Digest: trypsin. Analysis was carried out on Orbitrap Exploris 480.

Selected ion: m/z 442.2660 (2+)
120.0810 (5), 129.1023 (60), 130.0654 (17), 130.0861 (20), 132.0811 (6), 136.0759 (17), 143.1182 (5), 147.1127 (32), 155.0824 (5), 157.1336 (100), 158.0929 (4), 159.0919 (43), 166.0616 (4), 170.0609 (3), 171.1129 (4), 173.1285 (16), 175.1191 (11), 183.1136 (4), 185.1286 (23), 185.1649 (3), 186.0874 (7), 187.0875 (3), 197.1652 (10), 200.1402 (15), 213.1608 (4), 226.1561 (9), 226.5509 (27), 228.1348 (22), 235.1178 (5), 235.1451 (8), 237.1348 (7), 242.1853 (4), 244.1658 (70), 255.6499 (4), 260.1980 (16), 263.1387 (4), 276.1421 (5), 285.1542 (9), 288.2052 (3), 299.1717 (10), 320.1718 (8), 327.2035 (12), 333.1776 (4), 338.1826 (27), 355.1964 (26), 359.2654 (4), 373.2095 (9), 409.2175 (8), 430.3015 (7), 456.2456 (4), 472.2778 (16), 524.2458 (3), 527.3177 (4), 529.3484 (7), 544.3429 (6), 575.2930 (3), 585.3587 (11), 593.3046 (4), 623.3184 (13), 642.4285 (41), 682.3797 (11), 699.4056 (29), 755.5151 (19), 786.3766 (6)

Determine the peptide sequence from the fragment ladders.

The precursor has m/z 442.2660 and charge 2+, which gives a neutral mass of 882.517 Da.

The y ions, taken from the C-terminus, build up from water plus a proton (19.018):
y1 147.1127: +128.0949 = K
y2 244.1658: +97.0531 = P
y3 373.2095: +129.0437 = E
y4 472.2778: +99.0683 = V
y5 585.3587: +113.0809 = L/I
y6 699.4056: +114.0469 = N
What remains between the final y ion and the whole peptide (MH+)? 184.12 = perhaps A + L/I (order unknown)

b-ion ladder, read starting at the N-terminus, from a single proton (1.007):
b2 185.1286: +184.1213 = perhaps A + L/I (order unknown)
b3 299.1717: +114.0431 = N

The steps fix [184.1213 Da]NLVEPK, where a mass stands for residues that they leave open. L stands for leucine or isoleucine, which have the same mass.

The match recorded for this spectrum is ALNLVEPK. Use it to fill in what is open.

Gap 184.1213 -> AL (184.121)
Peptide mass: 882.517 Da (calculated).

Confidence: 99%
Assignments: 129.1023 [y1-H2O], 130.0861 [y1-NH3], 147.1127 [y1], 157.1336 [a2], 185.1286 [b2], 226.1561 [y2-H2O], 244.1658 [y2], 299.1717 [b3], 327.2035 [internal NLV], 355.1964 [y3-H2O], 373.2095 [y3], 456.2456 [internal NLVE], 472.2778 [y4], 585.3587 [y5], 682.3797 [y6-NH3], 699.4056 [y6]
Probable co-eluting peptide: TVHPGTWNAVIK, charge 3, m/z 441.58; its peaks: 260.1980 [y2], 338.1826 [b3], 359.2654 [y3], 430.3015 [y4], 544.3429 [y5], 593.3046 [b6]